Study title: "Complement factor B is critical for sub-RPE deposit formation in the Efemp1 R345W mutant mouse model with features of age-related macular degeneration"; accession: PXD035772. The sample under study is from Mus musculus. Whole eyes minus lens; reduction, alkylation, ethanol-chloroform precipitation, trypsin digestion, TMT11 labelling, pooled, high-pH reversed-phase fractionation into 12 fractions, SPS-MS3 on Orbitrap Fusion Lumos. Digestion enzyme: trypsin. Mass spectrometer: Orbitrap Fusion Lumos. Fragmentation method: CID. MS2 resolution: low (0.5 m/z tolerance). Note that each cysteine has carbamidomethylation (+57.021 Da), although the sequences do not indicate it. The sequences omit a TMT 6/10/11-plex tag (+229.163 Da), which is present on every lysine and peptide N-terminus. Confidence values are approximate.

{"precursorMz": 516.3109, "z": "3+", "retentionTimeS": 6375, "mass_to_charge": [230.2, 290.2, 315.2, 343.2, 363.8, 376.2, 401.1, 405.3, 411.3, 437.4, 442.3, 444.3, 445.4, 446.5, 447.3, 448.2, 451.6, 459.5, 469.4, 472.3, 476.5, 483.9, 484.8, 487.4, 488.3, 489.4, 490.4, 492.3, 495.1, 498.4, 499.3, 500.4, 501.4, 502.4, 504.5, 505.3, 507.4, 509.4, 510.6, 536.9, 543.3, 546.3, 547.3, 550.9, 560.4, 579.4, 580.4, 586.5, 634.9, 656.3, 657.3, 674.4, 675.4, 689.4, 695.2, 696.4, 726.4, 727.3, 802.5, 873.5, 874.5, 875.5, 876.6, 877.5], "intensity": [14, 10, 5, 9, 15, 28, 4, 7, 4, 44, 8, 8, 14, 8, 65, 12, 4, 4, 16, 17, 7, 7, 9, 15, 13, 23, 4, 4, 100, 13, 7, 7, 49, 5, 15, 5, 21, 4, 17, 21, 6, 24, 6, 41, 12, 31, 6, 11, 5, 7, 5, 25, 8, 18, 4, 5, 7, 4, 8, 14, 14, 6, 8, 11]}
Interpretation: LVHFM(ox)QVAK
Estimated probability: 99%
Other possibilities: nothing close
Mods: oxidation on M5
Formula: C66[13C]8H121N15[15N]2O16S
Calculated monoisotopic mass: 1545.9107 Da
Explained intensity: 49%
Backbone bonds with an ion: 8 of 8
Organism: Mus musculus
Neutral mass: 1545.911 Da
Explained peaks:
b3++	290.2
a1	315.2
b1	343.2
b4++	363.8
y1	376.2
y5++	411.3
b5++	437.4
b2	442.3
y2	447.3
y2 iso1	448.2
y6++	484.8
b6++	501.4
precursor-H2O+++	510.6
y3	546.3
y3 iso1	547.3
b7++	550.9
b3	579.4
b3 iso1	580.4
b8++	586.5
y4	674.4
y4 iso1	675.4
b4	726.4
b4 iso1	727.3
b5	873.5